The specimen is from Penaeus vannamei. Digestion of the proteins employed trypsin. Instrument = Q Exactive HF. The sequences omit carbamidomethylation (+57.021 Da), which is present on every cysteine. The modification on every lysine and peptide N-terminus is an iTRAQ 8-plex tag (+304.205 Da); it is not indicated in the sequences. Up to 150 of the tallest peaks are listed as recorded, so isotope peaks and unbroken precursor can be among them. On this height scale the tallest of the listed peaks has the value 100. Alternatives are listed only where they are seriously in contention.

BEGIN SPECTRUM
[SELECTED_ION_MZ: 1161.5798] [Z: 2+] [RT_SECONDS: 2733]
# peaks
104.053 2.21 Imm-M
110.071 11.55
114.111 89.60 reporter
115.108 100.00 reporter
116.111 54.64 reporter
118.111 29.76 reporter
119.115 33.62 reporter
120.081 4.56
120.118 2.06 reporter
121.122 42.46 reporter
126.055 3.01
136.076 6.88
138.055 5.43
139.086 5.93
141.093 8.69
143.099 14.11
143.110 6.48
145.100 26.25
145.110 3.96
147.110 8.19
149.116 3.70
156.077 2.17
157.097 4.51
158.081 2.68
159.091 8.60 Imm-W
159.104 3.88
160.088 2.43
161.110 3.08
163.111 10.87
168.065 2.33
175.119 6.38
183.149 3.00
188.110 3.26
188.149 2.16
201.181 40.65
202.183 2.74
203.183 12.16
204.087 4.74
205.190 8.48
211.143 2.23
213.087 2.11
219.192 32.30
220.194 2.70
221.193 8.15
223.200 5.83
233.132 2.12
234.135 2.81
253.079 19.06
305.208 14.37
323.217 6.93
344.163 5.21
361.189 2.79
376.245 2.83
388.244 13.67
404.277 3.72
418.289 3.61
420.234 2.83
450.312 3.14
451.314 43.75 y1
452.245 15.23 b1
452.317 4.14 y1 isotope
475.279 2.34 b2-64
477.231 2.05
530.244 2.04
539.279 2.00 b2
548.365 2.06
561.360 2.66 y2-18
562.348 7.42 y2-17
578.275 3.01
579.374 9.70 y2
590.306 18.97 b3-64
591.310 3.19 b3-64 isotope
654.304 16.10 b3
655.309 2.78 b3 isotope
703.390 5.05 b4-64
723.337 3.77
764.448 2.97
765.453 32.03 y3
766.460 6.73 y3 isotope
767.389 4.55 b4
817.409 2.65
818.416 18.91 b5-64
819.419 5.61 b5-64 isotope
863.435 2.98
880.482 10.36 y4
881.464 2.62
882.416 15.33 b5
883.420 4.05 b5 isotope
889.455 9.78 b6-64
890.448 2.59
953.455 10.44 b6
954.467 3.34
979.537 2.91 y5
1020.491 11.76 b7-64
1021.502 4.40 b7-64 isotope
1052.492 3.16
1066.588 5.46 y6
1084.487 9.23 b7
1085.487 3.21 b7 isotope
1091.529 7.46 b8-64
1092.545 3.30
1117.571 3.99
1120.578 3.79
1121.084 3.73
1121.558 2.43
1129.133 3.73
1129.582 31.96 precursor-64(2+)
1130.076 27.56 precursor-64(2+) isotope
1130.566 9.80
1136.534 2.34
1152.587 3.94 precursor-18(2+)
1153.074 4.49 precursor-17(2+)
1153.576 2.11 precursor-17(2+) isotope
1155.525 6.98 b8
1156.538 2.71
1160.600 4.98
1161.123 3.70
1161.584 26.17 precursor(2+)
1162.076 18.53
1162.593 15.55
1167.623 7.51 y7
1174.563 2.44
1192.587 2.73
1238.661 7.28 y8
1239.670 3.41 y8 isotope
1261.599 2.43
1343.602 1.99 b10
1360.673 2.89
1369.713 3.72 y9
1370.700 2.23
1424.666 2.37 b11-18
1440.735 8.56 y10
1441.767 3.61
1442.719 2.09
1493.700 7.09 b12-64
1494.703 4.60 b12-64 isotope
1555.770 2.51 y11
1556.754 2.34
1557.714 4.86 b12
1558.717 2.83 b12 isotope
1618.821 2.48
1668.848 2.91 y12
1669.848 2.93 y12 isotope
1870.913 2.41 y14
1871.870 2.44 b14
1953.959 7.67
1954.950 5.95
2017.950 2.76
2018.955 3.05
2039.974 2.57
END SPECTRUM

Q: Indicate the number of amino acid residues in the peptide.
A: The peptide is 15 residues long.

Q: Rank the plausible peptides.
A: M[+15.9949]SDLDAMATSVDWQK
Confidence: secure, 99%

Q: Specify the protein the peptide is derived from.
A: Putative beta-tubulin (C7M84_019241, A0A423SFE4), residues 611 to 625.